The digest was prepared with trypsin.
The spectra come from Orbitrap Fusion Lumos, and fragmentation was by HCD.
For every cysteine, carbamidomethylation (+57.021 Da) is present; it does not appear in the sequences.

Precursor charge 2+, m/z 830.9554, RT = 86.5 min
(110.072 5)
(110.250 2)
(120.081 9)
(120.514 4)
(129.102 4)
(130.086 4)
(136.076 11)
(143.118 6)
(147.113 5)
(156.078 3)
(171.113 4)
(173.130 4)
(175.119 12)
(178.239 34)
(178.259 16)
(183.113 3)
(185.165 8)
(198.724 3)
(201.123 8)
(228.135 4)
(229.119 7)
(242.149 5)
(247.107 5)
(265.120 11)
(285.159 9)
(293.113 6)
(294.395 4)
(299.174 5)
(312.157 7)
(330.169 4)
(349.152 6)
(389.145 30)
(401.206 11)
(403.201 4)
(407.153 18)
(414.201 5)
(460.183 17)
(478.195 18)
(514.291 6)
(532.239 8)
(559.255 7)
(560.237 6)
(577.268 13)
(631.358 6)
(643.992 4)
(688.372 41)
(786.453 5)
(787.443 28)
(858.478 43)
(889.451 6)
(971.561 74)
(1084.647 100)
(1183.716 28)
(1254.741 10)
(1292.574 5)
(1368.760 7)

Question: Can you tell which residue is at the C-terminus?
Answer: Arginine (R)

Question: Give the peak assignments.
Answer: y1 +R at 175.119, y5 at 631.358, y6 +G at 688.372, y7 +V at 787.443, y8 +A at 858.478, y9 +I at 971.561, y10 +I at 1084.647, y11 +V at 1183.716, y12 +A at 1254.741, b2 +EY at 293.113, b3 +N at 407.153, b4 +A at 478.195, b5 +V at 577.268, b3-H2O at 389.145, b4-H2O at 460.183, b5-H2O at 559.255, b5-NH3 at 560.237, a2 at 265.120, int. AV-CO at 143.118, int. AV at 171.113, int. AVG at 228.135, int. LQ at 242.149, int. YNA at 349.152, immonium Y at 136.076

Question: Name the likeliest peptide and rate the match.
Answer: EYNAVIIAVGLQQSR (secure)

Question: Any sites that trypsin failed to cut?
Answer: No missed cleavages.

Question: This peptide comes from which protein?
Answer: 4Fe-4S ferredoxin, iron-sulfur binding protein (Moth_1194, Q2RJ81), residues 341 to 355 (not unique: other genes encoding it, 2).